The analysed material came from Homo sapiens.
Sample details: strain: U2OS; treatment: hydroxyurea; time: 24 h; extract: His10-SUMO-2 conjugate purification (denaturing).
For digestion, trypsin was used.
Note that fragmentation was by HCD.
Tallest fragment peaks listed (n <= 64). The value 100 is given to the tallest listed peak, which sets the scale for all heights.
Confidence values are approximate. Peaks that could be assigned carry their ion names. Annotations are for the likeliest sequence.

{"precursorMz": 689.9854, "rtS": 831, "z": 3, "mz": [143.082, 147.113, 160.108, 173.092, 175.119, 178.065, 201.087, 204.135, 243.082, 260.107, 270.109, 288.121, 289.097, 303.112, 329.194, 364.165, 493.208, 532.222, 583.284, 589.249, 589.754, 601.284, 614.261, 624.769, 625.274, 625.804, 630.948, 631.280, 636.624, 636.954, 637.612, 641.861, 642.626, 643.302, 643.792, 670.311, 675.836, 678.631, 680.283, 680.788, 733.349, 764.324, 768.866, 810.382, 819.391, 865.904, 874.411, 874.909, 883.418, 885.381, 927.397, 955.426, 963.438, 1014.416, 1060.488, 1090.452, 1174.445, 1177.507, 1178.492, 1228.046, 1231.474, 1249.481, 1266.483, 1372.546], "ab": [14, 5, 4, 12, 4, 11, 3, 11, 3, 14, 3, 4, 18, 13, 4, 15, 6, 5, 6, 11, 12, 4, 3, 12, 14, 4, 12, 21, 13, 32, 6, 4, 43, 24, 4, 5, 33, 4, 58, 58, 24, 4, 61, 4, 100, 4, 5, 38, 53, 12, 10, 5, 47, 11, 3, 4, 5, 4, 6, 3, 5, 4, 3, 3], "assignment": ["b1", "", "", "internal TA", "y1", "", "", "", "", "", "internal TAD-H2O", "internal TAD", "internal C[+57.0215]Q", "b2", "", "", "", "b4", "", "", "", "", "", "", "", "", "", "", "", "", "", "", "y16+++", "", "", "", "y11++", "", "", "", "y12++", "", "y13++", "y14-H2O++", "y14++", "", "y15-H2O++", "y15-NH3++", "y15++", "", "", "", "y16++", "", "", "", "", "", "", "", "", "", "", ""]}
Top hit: [+43.0058]-VC[+57.0215]QTADTQGHEHQTTRR
Match confidence: 90%
Modified residues: carbamylation on the N-terminus and carbamidomethylation on C2
Elemental formula: C80H130N32O31S
Precursor mass error: +2.1 ppm
Explained intensity: 51%
Bonds covered: 7 of 16
Protein: Zinc finger protein Rlf (RLF, Q13129)
Position in protein: 1493-1509
Taxon: Homo sapiens
Neutral mass: 2066.934 Da